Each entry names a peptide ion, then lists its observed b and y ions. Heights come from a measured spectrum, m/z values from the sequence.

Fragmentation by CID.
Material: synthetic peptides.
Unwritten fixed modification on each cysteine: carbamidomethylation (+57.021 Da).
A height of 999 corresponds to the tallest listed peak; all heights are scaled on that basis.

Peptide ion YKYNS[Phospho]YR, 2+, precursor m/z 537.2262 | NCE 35
175.1190, 70 y1
292.1656, 759 b2
338.1823, 579 y2
368.6387, 10 b5^2
391.6471, 20 y5^2
455.2289, 200 b3
455.6946, 220 y6^2
505.1806, 200 y3
569.2719, 30 b4
619.2236, 110 y4
736.2702, 20 b5
782.2869, 999 y5
899.3335, 30 b6
910.3818, 20 y6

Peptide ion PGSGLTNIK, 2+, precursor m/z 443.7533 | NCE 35
147.1128, 100 y1
155.0815, 290 b2
242.1135, 190 b3
260.1969, 100 y2
294.6894, 30 y5^2
299.1350, 60 b4
323.2001, 30 y6^2
366.7162, 50 y7^2
374.2398, 150 y3
395.2269, 50 y8^2
412.2191, 240 b5
475.2875, 430 y4
513.2667, 40 b6
588.3715, 170 y5
627.3097, 110 b7
645.3930, 410 y6
732.4250, 999 y7
740.3937, 210 b8
789.4465, 999 y8

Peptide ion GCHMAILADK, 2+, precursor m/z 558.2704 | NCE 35
218.0594, 40 b2
262.1397, 60 y2
333.1768, 90 y3
355.1183, 120 b3
446.2609, 150 y4
449.7444, 999 y8^2
485.2177, 10 b9^2
486.1588, 100 b4
529.7597, 80 y9^2
630.3821, 260 y6
670.2800, 140 b6
761.4226, 340 y7
783.3640, 120 b7
854.4011, 120 b8
898.4815, 260 y8
969.4281, 100 b9

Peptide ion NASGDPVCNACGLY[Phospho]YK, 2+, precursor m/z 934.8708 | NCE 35
273.1194, 10 b3
310.1761, 160 y2
330.1408, 10 b4
445.1678, 280 b5
534.7147, 40 y8^2
542.2205, 50 b6
553.2058, 799 y3
641.2889, 280 b7
664.2642, 30 y10^2
666.2899, 80 y4
712.7905, 420 y11^2
723.3113, 420 y5
770.3040, 140 y12^2
798.8148, 420 y13^2
801.3196, 150 b8
842.3307, 909 y14^2
877.8493, 220 y15^2
883.3420, 260 y6
915.3625, 140 b9
954.3791, 210 y7
986.3996, 150 b10
1068.4220, 290 y8
1146.4303, 170 b11
1203.4518, 50 b12
1228.4526, 490 y9
1316.5358, 300 b13
1327.5211, 80 y10
1424.5739, 999 y11
1539.6008, 50 y12
1559.5654, 200 b14
1596.6222, 110 y13
1683.6543, 20 y14
1722.6288, 70 b15

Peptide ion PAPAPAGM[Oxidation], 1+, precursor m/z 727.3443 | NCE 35
223.0747, 40 y2
266.1499, 20 b3
294.1118, 10 y3
337.1870, 30 b4
391.1646, 999 y4
434.2398, 20 b5
462.2017, 50 y5
505.2769, 90 b6
559.2545, 849 y6
562.2984, 300 b7

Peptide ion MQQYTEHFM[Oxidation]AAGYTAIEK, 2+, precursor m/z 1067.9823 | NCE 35
388.1649, 80 b3
389.2395, 120 y3
460.2766, 80 y4
462.2453, 10 y9^2
535.7630, 20 y10^2
551.2283, 80 b4
561.3243, 270 y5
606.7443, 30 b9^2
609.2972, 70 y11^2
642.2628, 40 b10^2
652.2759, 60 b5
677.8267, 70 y12^2
706.2921, 70 b12^2
724.3876, 110 y6
742.3480, 20 y13^2
781.4091, 559 y7
787.8238, 130 b13^2
792.8718, 70 y14^2
838.3476, 110 b14^2
852.4462, 290 y8
873.8661, 80 b15^2
874.4034, 200 y15^2
918.3774, 370 b7
923.4833, 380 y9
930.4082, 529 b16^2
938.4327, 270 y16^2
994.9295, 140 b17^2
1002.4620, 80 y17^2
1212.4812, 270 b9
1217.5870, 450 y11
1283.5183, 330 b10
1354.5554, 20 b11
1354.6460, 999 y12
1411.5769, 180 b12
1483.6886, 210 y13
1574.6403, 200 b13
1584.7363, 280 y14
1675.6880, 90 b14
1746.7251, 110 b15
1747.7996, 210 y15
1859.8091, 180 b16
1875.8582, 30 y16
1988.8517, 40 b17

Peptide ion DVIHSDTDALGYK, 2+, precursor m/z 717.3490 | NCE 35
215.1026, 20 b2
310.1761, 30 y2
367.1976, 80 y3
465.2456, 160 b4
480.2816, 50 y4
534.2538, 20 b10^2
551.3188, 220 y5
552.2776, 120 b5
553.7593, 869 y10^2
610.3013, 460 y11^2
644.2962, 30 b12^2
659.8355, 160 y12^2
666.3457, 40 y6
667.3046, 110 b6
767.3934, 140 y7
768.3522, 70 b7
882.4203, 230 y8
883.3792, 250 b8
954.4163, 60 b9
969.4524, 999 y9
1067.5004, 80 b10
1106.5112, 410 y10
1124.5219, 80 b11
1219.5953, 40 y11
1287.5852, 60 b12

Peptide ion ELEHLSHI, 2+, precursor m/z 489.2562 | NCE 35
243.1339, 50 b2
269.1608, 80 y2
303.6715, 100 y5^2
355.1794, 10 b6^2
356.1928, 140 y3
368.1928, 90 y6^2
372.1765, 30 b3
423.7089, 490 b7^2
424.7349, 220 y7^2
469.2769, 140 y4
509.2354, 40 b4
606.3358, 150 y5
622.3195, 50 b5
709.3515, 40 b6
735.3784, 150 y6
846.4105, 80 b7
848.4625, 999 y7

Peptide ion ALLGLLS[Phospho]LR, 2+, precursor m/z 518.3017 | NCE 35
175.1190, 70 y1
185.1284, 230 b2
284.6464, 30 y4^2
288.2030, 160 y2
298.2125, 220 b3
341.1884, 20 y5^2
355.2340, 210 b4
369.6991, 10 y6^2
426.2411, 999 y7^2
455.2014, 589 y3
468.3181, 649 b5
482.7832, 60 y8^2
568.2855, 689 y4
581.4021, 360 b6
681.3695, 190 y5
738.3910, 859 y6
748.4005, 40 b7
851.4750, 410 y7
861.4846, 30 b8

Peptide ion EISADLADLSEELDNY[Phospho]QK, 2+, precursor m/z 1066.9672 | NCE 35
330.1660, 20 b3
401.2031, 40 b4
516.2300, 60 b5
518.2010, 140 y3
603.2397, 30 y9^2
629.3141, 100 b6
632.2440, 230 y4
659.7817, 40 y10^2
700.3512, 60 b7
747.2709, 480 y5
809.3558, 90 y13^2
815.3781, 200 b8
860.3550, 450 y6
866.8693, 140 y14^2
902.3879, 220 y15^2
928.4622, 310 b9
945.9039, 430 y16^2
989.3976, 270 y7
1002.4459, 280 y17^2
1015.4942, 180 b10
1118.4402, 180 y8
1144.5369, 160 b11
1205.4722, 999 y9
1273.5795, 140 b12
1318.5563, 470 y10
1386.6635, 120 b13
1433.5833, 639 y11
1501.6904, 150 b14
1504.6204, 430 y12
1615.7334, 70 b15
1617.7043, 110 y13
1732.7313, 110 y14
1803.7684, 30 y15
1858.7631, 40 b16
1986.8215, 40 b17

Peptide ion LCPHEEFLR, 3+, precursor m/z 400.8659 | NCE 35
274.1220, 150 b2
415.7114, 50 y6^2
464.2378, 999 y7^2
544.2531, 50 y8^2
693.3566, 20 y5